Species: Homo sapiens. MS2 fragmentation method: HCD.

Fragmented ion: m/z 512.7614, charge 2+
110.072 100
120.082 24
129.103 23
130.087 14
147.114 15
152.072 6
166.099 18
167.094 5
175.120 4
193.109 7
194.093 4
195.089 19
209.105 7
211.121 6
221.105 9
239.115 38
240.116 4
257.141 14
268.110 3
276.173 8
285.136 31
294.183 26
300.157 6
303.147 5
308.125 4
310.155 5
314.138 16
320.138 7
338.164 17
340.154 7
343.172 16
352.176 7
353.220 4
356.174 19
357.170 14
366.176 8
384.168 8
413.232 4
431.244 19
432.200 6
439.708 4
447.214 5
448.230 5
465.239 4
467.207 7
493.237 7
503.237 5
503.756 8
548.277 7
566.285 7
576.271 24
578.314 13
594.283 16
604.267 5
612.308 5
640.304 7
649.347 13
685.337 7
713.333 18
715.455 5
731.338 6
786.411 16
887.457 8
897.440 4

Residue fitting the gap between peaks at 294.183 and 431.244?
The gap equals 137.061 and corresponds to histidine (H), which has a residue mass of 137.059.

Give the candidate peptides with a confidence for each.
HTHAFHFK (near certain)

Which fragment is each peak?
110.072	imm. H
120.082	imm. F
129.103	y1-H2O
130.087	y1-NH3
147.114	y1
209.105	internal HA
211.121	a2
221.105	b2-H2O
239.115	b2
257.141	internal FH-CO
276.173	y2-H2O
285.136	internal FH
294.183	y2
310.155	internal THA
356.174	internal HAF
357.170	b6-H2O^2
366.176	b6^2
413.232	y3-H2O
431.244	y3
439.708	b7^2
447.214	b4
493.237	internal HAFH
503.756	prec-H2O^2
566.285	a5
576.271	b5-H2O
578.314	y4
594.283	b5
649.347	y5
713.333	b6-H2O
731.338	b6
786.411	y6
887.457	y7

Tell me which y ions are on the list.
y1, y2, y3, y4, y5, y6 and y7.

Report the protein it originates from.
Amine oxidase [copper-containing] 2 (AOC2, O75106), residues 516 to 523.

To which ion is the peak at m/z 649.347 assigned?
The m/z 649.347 peak is y5, meaning the last 5 residues (AFHFK), charge 1+.